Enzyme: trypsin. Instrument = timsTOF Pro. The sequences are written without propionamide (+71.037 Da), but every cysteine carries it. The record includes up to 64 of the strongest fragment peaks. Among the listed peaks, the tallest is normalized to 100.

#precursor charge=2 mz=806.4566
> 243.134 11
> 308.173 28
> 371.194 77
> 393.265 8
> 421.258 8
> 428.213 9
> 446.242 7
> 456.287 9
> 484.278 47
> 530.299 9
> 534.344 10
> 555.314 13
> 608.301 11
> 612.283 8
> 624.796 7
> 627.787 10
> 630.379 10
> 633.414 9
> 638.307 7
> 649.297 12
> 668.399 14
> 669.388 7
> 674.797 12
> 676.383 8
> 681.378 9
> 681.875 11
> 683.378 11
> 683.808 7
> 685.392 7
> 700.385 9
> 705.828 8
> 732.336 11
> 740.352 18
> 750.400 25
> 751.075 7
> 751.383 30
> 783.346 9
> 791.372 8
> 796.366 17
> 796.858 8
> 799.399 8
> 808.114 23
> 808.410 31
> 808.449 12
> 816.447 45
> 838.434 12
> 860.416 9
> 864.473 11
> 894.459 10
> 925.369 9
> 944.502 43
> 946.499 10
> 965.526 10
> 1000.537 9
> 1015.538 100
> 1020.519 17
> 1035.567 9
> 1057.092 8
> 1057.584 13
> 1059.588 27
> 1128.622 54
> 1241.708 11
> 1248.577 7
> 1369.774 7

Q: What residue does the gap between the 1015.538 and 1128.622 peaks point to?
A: Delta = 113.084; match: leucine or isoleucine (L/I) (residue mass 113.084).

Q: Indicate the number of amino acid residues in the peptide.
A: Length: 14 residues.

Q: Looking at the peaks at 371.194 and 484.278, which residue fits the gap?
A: The separation is 113.084, consistent with leucine or isoleucine (L/I) at residue mass 113.084.

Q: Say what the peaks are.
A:
630.379 → y5+
816.447 → y7+
944.502 → y8+
1015.538 → y9+
1128.622 → y10+
1241.708 → y11+
1369.774 → y12+
685.392 → y12++
243.134 → b2+
371.194 → b3+
484.278 → b4+
668.399 → b6+
676.383 → y12-H2O++
428.213 → internal GEQL

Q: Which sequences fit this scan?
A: IEQIIAQGEQLIEK - confident, 99%

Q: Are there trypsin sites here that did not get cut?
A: No missed sites.